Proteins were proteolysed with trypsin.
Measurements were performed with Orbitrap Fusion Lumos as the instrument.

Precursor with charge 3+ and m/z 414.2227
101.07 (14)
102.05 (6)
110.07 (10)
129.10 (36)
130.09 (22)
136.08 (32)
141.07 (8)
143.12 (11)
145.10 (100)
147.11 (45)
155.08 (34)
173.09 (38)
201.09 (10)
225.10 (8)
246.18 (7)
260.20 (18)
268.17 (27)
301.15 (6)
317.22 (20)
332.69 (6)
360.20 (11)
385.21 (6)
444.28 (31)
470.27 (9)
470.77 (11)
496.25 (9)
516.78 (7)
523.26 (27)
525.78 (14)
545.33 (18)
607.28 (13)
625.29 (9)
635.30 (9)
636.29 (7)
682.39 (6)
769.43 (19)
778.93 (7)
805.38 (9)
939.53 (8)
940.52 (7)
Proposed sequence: TAEGLSHTPTVK, probability 99%
Molecular formula: C53H89N15O19
Observed mass: 1239.646 Da
Stretches of unproven order: T1-A2, G4-L5, P9-T10
Peak labels: 102.05 imm. E, 110.07 imm. H, 129.10 y1-H2O, 130.09 y1-NH3, 145.10 a2, 147.11 y1, 155.08 b2-H2O, 173.09 b2, 201.09 internal-AE, 225.10 internal-SH, 246.18 y2, 332.69 y6-H2O 2+, 385.21 y7 2+, 444.28 y4, 470.27 y9 2+, 525.78 y10-H2O 2+, 545.33 y5, 682.39 y6, 769.43 y7, 939.53 y9